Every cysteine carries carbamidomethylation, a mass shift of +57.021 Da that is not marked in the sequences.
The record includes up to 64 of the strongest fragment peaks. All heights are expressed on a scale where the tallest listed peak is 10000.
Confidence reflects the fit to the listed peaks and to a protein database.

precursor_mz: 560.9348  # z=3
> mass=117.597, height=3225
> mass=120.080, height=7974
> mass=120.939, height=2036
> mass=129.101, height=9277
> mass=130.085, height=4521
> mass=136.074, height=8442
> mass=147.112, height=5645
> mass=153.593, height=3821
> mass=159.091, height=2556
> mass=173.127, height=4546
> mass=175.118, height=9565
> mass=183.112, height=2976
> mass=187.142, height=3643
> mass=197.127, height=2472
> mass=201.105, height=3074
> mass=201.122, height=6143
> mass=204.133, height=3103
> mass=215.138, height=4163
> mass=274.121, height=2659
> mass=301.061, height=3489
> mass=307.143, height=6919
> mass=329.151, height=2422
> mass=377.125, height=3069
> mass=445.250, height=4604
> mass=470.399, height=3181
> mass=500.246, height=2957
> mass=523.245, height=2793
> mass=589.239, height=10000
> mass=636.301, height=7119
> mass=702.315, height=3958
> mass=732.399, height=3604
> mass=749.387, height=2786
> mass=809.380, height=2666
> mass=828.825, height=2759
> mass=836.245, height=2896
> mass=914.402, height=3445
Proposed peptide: GRMEDLETLTDLCK (0.90)
Mods: only the fixed ones | Elemental formula: C68H117N19O26S2 | Bonds covered: 6 of 13 | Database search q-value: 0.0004 | Precursor neutral mass: 1679.783 Da | Residues the ladder does not order: G1-D5, E7-T8, T10-L12
Peaks accounted for: 129.101: y1-H2O, 130.085: y1-NH3, 147.112: y1, 307.143: y2, 523.245: b9²⁺, 589.239: b5, 636.301: y5, 702.315: b6, 749.387: y6, 914.402: b8-H2O

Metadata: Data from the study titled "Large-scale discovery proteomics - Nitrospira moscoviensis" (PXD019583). The specimen is from Nitrospira moscoviensis. The sample: run type: fraction series; strain: M-1; genome: NZ_CP011801.1; material: cells; medium: NOB mineral salts medium with nitrite; setting: membrane bioreactor, steady state; extract: soluble protein fraction, high pH reversed-phase fractionated; fraction: high pH fraction 4. Protein cleavage by trypsin. The experiment used Q Exactive as its mass spectrometer.